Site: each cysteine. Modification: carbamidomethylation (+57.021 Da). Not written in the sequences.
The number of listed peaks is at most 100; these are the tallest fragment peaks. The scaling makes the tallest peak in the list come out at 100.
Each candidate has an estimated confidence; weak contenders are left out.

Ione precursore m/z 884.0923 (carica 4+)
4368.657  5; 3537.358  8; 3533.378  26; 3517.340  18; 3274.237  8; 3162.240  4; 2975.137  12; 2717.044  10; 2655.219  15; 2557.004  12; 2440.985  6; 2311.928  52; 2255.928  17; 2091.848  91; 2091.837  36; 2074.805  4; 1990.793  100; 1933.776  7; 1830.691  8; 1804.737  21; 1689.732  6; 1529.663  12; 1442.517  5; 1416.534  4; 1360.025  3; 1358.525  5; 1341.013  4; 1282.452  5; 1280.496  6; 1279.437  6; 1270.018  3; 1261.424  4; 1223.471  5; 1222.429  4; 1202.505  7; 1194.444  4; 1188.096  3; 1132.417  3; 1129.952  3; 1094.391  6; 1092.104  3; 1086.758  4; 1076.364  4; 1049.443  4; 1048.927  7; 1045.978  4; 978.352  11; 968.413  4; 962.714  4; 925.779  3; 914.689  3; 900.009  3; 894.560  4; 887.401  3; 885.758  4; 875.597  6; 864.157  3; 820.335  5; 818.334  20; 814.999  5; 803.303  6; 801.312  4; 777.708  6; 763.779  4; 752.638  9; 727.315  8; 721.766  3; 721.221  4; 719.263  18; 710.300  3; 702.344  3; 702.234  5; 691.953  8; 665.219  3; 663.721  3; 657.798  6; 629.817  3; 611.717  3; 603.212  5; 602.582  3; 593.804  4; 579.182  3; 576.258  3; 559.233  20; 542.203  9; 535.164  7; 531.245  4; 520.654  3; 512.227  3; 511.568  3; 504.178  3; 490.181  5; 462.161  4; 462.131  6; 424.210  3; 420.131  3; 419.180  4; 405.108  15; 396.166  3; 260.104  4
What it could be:
#1 CVNGQCVCDEGYTGEDCSQLRCPNDCHSR 0.99
Precursor mass error: +0.7 ppm | Bond coverage: 16 of 28 | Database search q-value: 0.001 | Taxon: Homo sapiens | Residues the ladder does not order: C1-V2, N3-Q5, S18-Q19, L20-D25, C26-R29
Assigned peaks: 657.798 [y10 2+] | 1529.663 [y12] | 1689.732 [y13] | 1804.737 [y14] | 1933.776 [y15] | 1990.793 [y16] | 2091.837 [y17] | 2311.928 [y19] | 2440.985 [y20] | 1358.525 [y22 2+] | 3274.237 [y27] | 1092.104 [y27 3+] | 260.104 [b2] | 559.233 [b5] | 719.263 [b6] | 818.334 [b7] | 978.352 [b8] | 1222.429 [b10] | 1279.437 [b11] | 1442.517 [b12] | 2975.137 [b25] | 2074.805 [y17-NH3] | 542.203 [b5-NH3] | 702.234 [b6-NH3] | 801.312 [b7-NH3] | 1076.364 [b9-NH3] | 1261.424 [b11-H2O] | 1194.444 [a10] | 3533.378 [precursor] | 405.108 [int(CDE)] | 462.131 [int(CDEG)] | 504.178 [int(VCDE)] | 535.164 [int(CVCD)]

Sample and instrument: Taxon: Homo sapiens. For digestion, trypsin was used. MS used: timsTOF Pro. Multiply charged fragments may be listed at their singly charged m/z, since the data were charge-deconvoluted.